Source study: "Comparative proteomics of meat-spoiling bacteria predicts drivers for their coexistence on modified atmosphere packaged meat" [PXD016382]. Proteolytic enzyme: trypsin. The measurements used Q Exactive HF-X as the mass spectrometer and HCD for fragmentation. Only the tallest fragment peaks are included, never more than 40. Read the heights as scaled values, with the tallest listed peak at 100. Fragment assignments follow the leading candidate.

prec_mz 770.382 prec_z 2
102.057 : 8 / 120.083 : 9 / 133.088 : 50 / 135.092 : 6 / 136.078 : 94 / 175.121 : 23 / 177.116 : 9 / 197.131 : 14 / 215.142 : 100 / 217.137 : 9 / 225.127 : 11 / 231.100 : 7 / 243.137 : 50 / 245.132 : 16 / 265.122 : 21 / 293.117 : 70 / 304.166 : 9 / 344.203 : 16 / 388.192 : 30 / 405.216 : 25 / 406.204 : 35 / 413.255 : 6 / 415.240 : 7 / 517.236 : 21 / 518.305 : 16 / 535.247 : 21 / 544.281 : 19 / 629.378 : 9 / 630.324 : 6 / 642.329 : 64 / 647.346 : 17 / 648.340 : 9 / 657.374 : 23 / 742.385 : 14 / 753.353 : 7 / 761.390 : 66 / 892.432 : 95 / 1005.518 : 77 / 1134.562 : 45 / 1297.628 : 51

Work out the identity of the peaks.
y1 175.12; y2 304.17; y3 405.22; y4 518.31; y5 647.35; y6 761.39; y7 892.43; y8 1005.52; y9 1134.56; y10 1297.63; b2 243.14; b3 406.20; b4 535.25; b2-H2O 225.13; b3-H2O 388.19; b4-H2O 517.24; b5-H2O 630.32; a1 102.06; a2 215.14; int. TE 231.10; int. YE-CO 265.12; int. YE 293.12; immonium Y 136.08

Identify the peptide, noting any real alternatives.
EIYELMNELTER (high, 99%)

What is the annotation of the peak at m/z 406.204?
You are looking at b3 at m/z 406.204, which corresponds to the first 3 residues (EIY), charge 1+.

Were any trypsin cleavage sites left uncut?
The peptide contains none.

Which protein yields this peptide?
Sugar ABC transporter ATP-binding protein (CNY62_01870, A0A1D2LGT5, Brochothrix thermosphacta), residues 430 to 441 (shared; other genes: 1).

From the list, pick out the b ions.
b2, b3 and b4.